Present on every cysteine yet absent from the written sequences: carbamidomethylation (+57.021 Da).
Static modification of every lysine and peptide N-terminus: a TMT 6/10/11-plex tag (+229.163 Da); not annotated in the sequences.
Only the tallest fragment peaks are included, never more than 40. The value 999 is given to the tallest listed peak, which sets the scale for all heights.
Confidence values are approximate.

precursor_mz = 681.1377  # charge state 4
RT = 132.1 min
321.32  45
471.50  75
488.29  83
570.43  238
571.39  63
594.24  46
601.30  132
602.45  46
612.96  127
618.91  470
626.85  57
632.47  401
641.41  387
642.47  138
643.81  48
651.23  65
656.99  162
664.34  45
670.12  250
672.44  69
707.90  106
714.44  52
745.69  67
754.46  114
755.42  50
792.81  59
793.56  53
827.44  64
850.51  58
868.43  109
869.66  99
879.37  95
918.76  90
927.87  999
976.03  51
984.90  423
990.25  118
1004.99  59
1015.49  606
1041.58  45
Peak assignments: y4 at 488.29; b4 at 570.43; b4 iso1 at 571.39; y5 at 601.30; y5 iso1 at 602.45; y16-H2O+++ or y16-NH3+++ at 612.96; y16+++ at 618.91; b16+++ at 632.47; b5 at 641.41; b5 iso1 at 642.47; y17+++ at 656.99; b17+++ at 670.12; b18+++ at 707.90; y6 at 714.44; b6 at 754.46; b6 iso1 at 755.42; y13++ at 792.81; y7 at 827.44; b7 at 868.43; y15++ at 879.37; y16++ at 927.87; y17++ at 984.90
Proposed peptide: GALVAINPGDHDRYADIILSLLR
ID confidence: near certain, 99%
Other candidates: none
Modified residues: only the fixed ones
Elemental formula: C119[13C]4H202N33[15N]O35
Monoisotopic mass: 2720.5176 Da
Precursor error: +1.5 ppm
Intensity explained: 73%
Bonds covered: 10 of 22
Protein match: Thiopurine S-methyltransferase (Tpmt, O55060)
Protein positions: 148-170
Protein's organism: Mus musculus
Neutral mass: 2720.522 Da
Stretches of unproven order: G1-V4, G9-D10, H11-D16, S20-R23

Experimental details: The material is from Mus musculus. Proteins were cut into peptides with trypsin. The fragmentation method was CID, and the measurements were made on Orbitrap Fusion Lumos. MS2 resolution: low (0.5 m/z tolerance).